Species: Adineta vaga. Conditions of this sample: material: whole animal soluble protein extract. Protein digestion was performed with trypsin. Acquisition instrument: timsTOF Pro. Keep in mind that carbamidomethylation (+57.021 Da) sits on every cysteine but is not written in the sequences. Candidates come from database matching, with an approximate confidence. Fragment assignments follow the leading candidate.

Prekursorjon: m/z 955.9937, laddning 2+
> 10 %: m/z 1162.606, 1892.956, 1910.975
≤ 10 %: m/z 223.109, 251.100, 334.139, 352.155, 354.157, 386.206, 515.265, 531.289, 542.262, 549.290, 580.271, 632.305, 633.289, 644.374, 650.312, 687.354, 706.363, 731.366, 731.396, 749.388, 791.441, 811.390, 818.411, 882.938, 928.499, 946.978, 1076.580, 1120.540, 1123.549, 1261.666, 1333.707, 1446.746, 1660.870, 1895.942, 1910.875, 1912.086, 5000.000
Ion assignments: 531.289 y4 | 644.374 y5 | 791.441 y6 | 928.499 y7 | 1162.606 y9 | 1261.666 y10 | 1446.746 y12 | 1660.870 y14 | 251.100 b2 | 352.155 b3 | 650.312 b6 | 749.388 b7 | 1120.540 b10 | 882.938 b15++ | 386.206 y3-NH3 | 334.139 b3-H2O | 632.305 b6-H2O | 633.289 b6-NH3 | 731.366 b7-H2O | 818.411 b8-H2O | 223.109 a2 | 946.978 precursor-H2O++ | 1910.975 precursor
Putative IDs:
1) SYTLNAVSFHFLQQQK (confidence 99%)
Modifications: none; Explained intensity: 81%; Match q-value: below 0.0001; Residues the ladder does not order: S1-Y2, N5-A6, S8-F9